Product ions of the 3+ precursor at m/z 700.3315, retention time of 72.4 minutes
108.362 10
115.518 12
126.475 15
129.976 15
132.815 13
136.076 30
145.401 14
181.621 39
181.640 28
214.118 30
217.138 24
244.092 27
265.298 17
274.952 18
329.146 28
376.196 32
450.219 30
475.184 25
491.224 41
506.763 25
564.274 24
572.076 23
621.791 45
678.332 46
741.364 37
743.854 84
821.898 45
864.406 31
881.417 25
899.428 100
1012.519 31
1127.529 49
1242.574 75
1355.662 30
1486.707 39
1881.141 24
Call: VNDQGVMIDDIGTHIDNSR (confident)
Theoretical neutral mass: 2097.9749 Da; Precursor mass error: -1.1 ppm; Matched intensity: 69%; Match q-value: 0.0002; Measured neutral mass: 2097.973 Da
Fragment ions: b2 at 214.12; int. DQ at 244.09; b3 at 329.15; y3 at 376.20; y8(2+) at 450.22; int. MIDD at 475.18; y4 at 491.22; y9(2+) at 506.76; y10(2+) at 564.27; y11(2+) at 621.79; y12(2+) at 678.33; y6 at 741.36; y13(2+) at 743.85; y15(2+) at 821.90; y8-H2O at 881.42; y8 at 899.43; y9 at 1012.52; y11 at 1242.57; y12 at 1355.66; y13 at 1486.71

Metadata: The sample was prepared from Arabidopsis thaliana. Experimental condition: genotype: DCS2 overexpression (YFP tag); treatment: immunoprecipitation bait DCS2 (YFP tag). The protein sample was treated with trypsin for digestion. Instrument = Orbitrap Fusion; fragmentation = HCD.